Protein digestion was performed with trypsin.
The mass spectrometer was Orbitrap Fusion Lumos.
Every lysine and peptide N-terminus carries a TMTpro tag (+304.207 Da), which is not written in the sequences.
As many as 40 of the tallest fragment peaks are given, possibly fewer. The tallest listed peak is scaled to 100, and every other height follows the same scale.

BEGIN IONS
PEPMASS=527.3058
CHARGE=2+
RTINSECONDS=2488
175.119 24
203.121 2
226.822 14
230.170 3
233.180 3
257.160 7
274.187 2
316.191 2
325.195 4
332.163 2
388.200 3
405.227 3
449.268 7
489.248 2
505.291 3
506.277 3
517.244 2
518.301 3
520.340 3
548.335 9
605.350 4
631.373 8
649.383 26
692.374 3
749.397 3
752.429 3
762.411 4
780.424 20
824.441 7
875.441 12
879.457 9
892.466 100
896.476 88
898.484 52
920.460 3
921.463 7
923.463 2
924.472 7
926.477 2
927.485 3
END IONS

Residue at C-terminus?
R, arginine.

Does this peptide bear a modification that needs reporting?
Negative.

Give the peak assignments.
175.119 [y1 +R], 274.187 [y2 +V], 405.227 [y3 +M], 506.277 [y4 +T], 692.374 [y6 +SV], 449.268 [b2 +GS], 548.335 [b3 +V], 649.383 [b4 +T], 780.424 [b5 +M], 257.160 [y2-NH3], 388.200 [y3-NH3], 489.248 [y4-NH3], 631.373 [b4-H2O], 762.411 [b5-H2O], 520.340 [a3], 752.429 [a5], 518.301 [parent-H2O 2+], 332.163 [internal VTM]

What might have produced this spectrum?
GSVTMVR
P(correct): 0.99